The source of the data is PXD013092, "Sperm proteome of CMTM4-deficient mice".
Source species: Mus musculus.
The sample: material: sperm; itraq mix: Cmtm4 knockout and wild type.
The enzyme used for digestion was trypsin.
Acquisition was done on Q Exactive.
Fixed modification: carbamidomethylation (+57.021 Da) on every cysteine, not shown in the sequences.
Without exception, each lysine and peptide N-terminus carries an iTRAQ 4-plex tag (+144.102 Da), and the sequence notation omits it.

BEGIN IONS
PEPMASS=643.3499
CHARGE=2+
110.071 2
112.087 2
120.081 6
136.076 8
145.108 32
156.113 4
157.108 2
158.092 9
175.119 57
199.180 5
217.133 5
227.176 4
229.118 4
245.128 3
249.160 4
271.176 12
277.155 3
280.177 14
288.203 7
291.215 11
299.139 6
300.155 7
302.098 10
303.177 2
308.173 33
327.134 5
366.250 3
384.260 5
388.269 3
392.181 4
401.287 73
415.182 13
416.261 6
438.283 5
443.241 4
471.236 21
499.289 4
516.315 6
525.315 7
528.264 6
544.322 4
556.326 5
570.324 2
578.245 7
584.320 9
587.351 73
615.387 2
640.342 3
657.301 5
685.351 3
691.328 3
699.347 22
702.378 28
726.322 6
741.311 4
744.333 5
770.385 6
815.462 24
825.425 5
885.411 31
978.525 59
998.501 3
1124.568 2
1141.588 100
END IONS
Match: YYIDADLLR (99%)
PTMs: only the fixed ones; Formula: C57[13C]3H92N13[15N]O17; Calculated monoisotopic mass: 1284.6836 Da; Precursor error: +1.3 ppm; Bonds covered: 8 of 8; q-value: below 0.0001; Protein's organism: Mus musculus; Order taken from the database: none
Annotated peaks: 175.119 y1 +R, 288.203 y2 +L, 401.287 y3 +L, 516.315 y4 +D, 587.351 y5 +A, 702.378 y6 +D, 815.462 y7 +I, 978.525 y8 +Y, 308.173 b1 +Y, 471.236 b2 +Y, 584.320 b3 +I, 699.347 b4 +D, 770.385 b5 +A, 885.411 b6 +D, 998.501 b7 +L, 157.108 y1-H2O, 158.092 y1-NH3, 271.176 y2-NH3, 384.260 y3-NH3, 499.289 y4-NH3, 570.324 y5-NH3, 685.351 y6-NH3, 280.177 a1, 443.241 a2, 556.326 a3, 199.180 int(LL-CO), 227.176 int(LL), 229.118 int(ID), 249.160 int(YI-CO), 277.155 int(YI), 300.155 int(IDA), 302.098 int(DAD), 392.181 int(YID), 415.182 int(IDAD), 112.087 imm R-NH3, 136.076 imm Y, 145.108 intact tag